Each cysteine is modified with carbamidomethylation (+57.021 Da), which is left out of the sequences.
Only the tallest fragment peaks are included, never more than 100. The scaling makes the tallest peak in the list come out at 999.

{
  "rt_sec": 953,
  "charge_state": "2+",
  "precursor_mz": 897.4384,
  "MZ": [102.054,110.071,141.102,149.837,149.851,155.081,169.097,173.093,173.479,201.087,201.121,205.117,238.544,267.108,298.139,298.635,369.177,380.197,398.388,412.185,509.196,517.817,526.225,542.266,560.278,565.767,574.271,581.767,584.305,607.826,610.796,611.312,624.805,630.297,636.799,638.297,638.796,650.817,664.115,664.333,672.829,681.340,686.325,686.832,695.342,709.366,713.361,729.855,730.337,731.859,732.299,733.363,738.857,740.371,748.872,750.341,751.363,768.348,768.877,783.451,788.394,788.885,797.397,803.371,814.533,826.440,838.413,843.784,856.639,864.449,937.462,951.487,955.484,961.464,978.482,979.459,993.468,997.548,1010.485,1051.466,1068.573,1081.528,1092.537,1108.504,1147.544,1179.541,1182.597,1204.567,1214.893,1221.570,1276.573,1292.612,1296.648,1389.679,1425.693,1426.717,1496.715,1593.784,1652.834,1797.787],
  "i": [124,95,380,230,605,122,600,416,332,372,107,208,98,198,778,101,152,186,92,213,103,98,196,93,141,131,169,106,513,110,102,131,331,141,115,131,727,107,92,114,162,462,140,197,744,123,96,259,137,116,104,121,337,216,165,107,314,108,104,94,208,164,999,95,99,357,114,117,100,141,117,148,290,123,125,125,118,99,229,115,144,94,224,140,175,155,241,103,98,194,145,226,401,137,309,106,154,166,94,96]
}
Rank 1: AEPAENNLEK(+114.04)HELSV (prob. 99%)
Mods: a diglycine remnant of ubiquitin on K10; Chemical formula: C75H120N22O29; Matched intensity: 34%; Backbone bonds with an ion: 10 of 14; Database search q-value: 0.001; From protein: Aquaporin-9 (Aqp9, Q9JJJ3); Location: 279-293; Peptide ends: one end was not made by the enzyme; Residues the ladder does not order: A1-E2, H11-L13, S14-V15
Peak labels:
| m/z | ion |
|---|---|
| 797.397 | y_13^2+ |
| 298.139 | b_3 |
| 584.305 | y_5 |
| 173.093 | a_2 |
| 1296.648 | y_10 |
| 201.087 | b_2 |
| 826.440 | y_6 |
| 1425.693 | y_11 |
| 955.484 | y_7 |
| 1182.597 | y_9 |
| 412.185 | int(PAEN) |
| 205.117 | y_2 |
| 788.394 | y_13-H2O^2+ |
| 526.225 | int(PAENN) |
| 1593.784 | y_13 |
| 748.872 | y_12^2+ |
| 788.885 | y_13-NH3^2+ |
| 1496.715 | y_12 |
| 369.177 | b_4 |
| 1068.573 | y_8 |
| 730.337 | b_12-NH3^2+ |
| 102.054 | imm(E) |
| 937.462 | y_7-H2O |
| 713.361 | y_11^2+ |
| 110.071 | imm(H) |

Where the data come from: The material is from Mus musculus. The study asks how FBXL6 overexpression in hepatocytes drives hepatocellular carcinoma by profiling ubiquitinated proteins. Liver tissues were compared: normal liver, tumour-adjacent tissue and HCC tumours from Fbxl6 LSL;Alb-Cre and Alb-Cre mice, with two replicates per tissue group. Conditions of this sample: material: liver tissue; health: tumour-adjacent tissue. For digestion, trypsin was used. Run on Orbitrap Fusion, fragmented with HCD.